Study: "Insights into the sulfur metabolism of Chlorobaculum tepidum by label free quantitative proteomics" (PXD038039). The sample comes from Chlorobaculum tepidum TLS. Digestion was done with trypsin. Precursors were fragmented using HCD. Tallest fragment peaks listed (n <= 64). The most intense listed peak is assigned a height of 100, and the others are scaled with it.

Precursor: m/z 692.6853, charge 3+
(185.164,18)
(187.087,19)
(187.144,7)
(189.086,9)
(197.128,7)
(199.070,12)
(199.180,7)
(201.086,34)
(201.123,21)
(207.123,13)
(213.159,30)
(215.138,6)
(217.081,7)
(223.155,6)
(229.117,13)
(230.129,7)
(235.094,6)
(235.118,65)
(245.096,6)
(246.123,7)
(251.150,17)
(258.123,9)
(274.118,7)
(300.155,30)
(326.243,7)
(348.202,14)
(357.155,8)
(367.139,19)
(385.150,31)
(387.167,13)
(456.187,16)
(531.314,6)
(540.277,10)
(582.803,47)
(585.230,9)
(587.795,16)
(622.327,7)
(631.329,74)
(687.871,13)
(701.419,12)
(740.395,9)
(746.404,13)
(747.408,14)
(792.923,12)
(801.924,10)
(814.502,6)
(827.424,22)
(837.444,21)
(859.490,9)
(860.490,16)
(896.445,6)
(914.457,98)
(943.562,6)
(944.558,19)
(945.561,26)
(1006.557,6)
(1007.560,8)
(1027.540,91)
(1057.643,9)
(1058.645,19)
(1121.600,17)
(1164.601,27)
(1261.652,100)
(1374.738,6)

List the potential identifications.
ESWAEVLPHLSSSLTYTR [almost certain]

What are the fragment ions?
y4 (540.277) | y6 (740.395) | y7 (827.424) | y8 (914.457) | y9 (1027.540) | y10 (1164.601) | y10++ (582.803) | y11 (1261.652) | y11++ (631.329) | y12 (1374.738) | y12++ (687.871) | y14++ (801.924) | y15++ (837.444) | b2 (217.081) | y8-H2O (896.445) | y11-H2O++ (622.327) | y14-H2O++ (792.923) | b2-H2O (199.070) | b3-H2O (385.150) | b4-H2O (456.187) | b5-H2O (585.230) | a2 (189.086) | int(VL-CO) (185.164) | int(LT-CO) (187.144) | int(LT-H2O) (197.128) | int(AE) (201.086) | int(LS) (201.123) | int(PH-CO) (207.123) | int(VL) (213.159) | int(LT) (215.138) | int(HL-CO) (223.155) | int(EV) (229.117) | int(WA-CO) (230.129) | int(PH) (235.118) | int(SW-CO) (246.123) | int(HL) (251.150) | int(WA) (258.123) | int(SW) (274.118) | int(AEV) (300.155) | int(LPH) (348.202) | int(WAE) (387.167)

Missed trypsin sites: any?
No, none.

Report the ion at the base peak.
m/z 1261.652 is identified as y11, representing the last 11 residues (PHLSSSLTYTR), charge 1+.